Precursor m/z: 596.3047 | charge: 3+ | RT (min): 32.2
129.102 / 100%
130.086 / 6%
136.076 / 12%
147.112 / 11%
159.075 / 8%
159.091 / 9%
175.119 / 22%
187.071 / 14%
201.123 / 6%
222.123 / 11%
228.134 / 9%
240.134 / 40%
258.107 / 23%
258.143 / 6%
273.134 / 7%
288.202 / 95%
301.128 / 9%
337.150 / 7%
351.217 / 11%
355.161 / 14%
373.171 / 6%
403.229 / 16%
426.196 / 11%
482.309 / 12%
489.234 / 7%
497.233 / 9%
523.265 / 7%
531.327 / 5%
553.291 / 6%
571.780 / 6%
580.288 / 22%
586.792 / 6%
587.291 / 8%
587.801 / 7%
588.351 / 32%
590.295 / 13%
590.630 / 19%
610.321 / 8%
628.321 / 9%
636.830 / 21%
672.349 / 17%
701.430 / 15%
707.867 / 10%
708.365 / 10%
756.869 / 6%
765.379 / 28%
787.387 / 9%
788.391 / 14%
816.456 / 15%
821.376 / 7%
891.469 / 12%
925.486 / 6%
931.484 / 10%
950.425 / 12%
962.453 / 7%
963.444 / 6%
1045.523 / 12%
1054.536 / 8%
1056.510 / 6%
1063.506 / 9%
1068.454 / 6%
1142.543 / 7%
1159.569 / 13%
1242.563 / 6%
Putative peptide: EKDAALNNDDLGKDLR
Certainty: 0.99
Elemental formula: C73H123N23O29 | Share of listed intensity explained: 65% | Backbone bonds with an ion: 15 of 15 | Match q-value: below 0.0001
Labelled peaks:
159.075	int. DA-CO
175.119	y1
187.071	int. DA
228.134	int. LN
240.134	b2-H2O
258.107	int. DAA
258.143	b2
288.202	y2
351.217	y6++
355.161	b3-H2O
373.171	b3
403.229	y3
426.196	b4-H2O
497.233	b5-H2O
523.265	y9++
531.327	y4
553.291	y15+++
571.780	y10-NH3++
580.288	y10++
588.351	y5
590.295	precursor-H2O+++
590.630	precursor-NH3+++
610.321	b6-H2O
628.321	b6
636.830	y11++
672.349	y12++
701.430	y6
707.867	y13++
708.365	y13++ iso1
756.869	y14-NH3++
765.379	y14++
816.456	y7
931.484	y8
1045.523	y9
1068.454	b10-H2O
1142.543	y10-NH3
1159.569	y10

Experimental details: The analysed material came from Nasonia vitripennis. The proteins had been digested by trypsin. Acquired on Q Exactive HF.